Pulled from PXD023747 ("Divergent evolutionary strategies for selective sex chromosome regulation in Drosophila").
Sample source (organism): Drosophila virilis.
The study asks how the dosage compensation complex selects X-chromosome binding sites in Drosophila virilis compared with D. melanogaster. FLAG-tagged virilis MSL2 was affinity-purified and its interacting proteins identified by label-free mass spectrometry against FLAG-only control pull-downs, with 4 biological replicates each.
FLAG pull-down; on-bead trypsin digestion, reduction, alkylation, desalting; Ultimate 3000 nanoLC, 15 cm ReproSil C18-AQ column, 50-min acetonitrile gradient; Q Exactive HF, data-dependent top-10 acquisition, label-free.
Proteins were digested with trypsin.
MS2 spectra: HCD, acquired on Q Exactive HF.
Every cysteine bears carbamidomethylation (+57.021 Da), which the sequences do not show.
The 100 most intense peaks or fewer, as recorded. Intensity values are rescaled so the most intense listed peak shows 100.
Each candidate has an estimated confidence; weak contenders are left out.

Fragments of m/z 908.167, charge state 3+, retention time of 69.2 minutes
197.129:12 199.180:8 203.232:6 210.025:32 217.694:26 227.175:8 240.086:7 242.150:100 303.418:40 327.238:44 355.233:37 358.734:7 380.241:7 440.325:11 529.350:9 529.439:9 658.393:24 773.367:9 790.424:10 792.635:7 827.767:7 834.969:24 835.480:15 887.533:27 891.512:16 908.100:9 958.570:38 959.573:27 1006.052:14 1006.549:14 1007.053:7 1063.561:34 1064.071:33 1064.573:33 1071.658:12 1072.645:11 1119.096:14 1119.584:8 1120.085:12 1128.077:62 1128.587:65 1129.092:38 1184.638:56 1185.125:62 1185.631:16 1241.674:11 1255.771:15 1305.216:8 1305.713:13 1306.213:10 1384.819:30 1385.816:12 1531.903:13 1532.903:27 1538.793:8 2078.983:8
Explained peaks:
- y_4, 529.350
- y_5 +E, 658.393
- y_7 +TK, 887.533
- y_8 +A, 958.570
- y_9 +L, 1071.658
- y_11 +AL, 1255.771
- y_12 +E, 1384.819
- y_13 +F, 1531.903
- y_14(2+) +H, 834.969
- y_15(2+) +L, 891.512
- y_17(2+) +ND, 1006.052
- y_18(2+) +D, 1063.561
- y_19(2+) +E, 1128.077
- y_20(2+) +L, 1184.638
- y_23(2+) +GAL, 1305.216
- b_3 +IGA, 242.150
- b_4 +L, 355.233
- y_19-H2O(2+), 1119.096
- y_19-NH3(2+), 1119.584
- a_4, 327.238
- internal LL-CO, 199.180
- internal LL, 227.175
- y_8 isotope, 959.573
- y_17(2+) isotope, 1006.549
- y_17(2+) 2nd isotope, 1007.053
- y_18(2+) isotope, 1064.071
- y_18(2+) 2nd isotope, 1064.573
- y_19-NH3(2+) isotope, 1120.085
- y_19(2+) isotope, 1128.587
- y_19(2+) 2nd isotope, 1129.092
- y_23(2+) isotope, 1305.713
- y_23(2+) 2nd isotope, 1306.213
- y_12 isotope, 1385.816
Best hit: IGALLEDNDLHFEALLATKEQLLR
Probability correct: 99%
Mods: none | Formula: C122H200N32O38 | Share of listed intensity explained: 71% | Source protein: Serine/arginine repetitive matrix protein 2 (Dvir\GJ13409, B4LBE3) | Protein's organism: Drosophila virilis